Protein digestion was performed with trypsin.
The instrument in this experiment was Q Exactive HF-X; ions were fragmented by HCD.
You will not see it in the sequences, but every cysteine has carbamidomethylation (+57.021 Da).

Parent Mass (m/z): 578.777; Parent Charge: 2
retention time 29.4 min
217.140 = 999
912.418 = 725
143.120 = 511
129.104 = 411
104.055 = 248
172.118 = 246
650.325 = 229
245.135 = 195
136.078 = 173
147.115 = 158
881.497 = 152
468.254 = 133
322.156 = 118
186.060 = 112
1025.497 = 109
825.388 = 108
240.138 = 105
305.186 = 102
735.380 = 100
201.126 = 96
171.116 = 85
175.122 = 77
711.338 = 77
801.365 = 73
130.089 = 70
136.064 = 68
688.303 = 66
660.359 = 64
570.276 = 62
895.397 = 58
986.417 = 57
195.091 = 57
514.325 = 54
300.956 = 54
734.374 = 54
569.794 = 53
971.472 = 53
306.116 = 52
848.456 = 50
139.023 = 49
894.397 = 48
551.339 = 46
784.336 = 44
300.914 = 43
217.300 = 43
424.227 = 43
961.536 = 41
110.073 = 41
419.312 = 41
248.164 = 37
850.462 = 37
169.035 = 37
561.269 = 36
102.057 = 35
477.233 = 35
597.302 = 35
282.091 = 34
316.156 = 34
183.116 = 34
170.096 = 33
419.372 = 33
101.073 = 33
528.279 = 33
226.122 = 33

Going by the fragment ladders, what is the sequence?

Precursor m/z 578.777, charge 2+, neutral mass 1155.539 Da.

Series: y; read from: C-terminus; start: water plus a proton (19.018):
y1 147.115: +128.097 = K
y2 248.164: +101.049 = T
y3 305.186: +57.022 = G
y4 468.254: +163.068 = Y
y5 597.302: +129.048 = E
y6 711.338: +114.036 = N
y7 825.388: +114.050 = N
y8 912.418: +87.030 = S
y9 1025.497: +113.079 = L/I
Beyond the last y ion, up to the whole peptide (MH+): 131.05 = M

Matched to MLSNNEYGTK, 1155.523 Da calc. The steps do not tell L from I, so the letters chosen there are not shown by the ladders.

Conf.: high, 99%
Peak labels:
- immonium E, 102.06
- immonium M, 104.06
- y1-H2O, 129.10
- y1-NH3, 130.09
- immonium Y, 136.08
- y1, 147.12
- int LS-H2O, 183.12
- int LS, 201.13
- a2, 217.14
- b2, 245.14
- y2, 248.16
- y3, 305.19
- y4, 468.25
- y5, 597.30
- y6, 711.34
- y7, 825.39
- y8-H2O, 894.40
- y8-NH3, 895.40
- y8, 912.42
- y9, 1025.50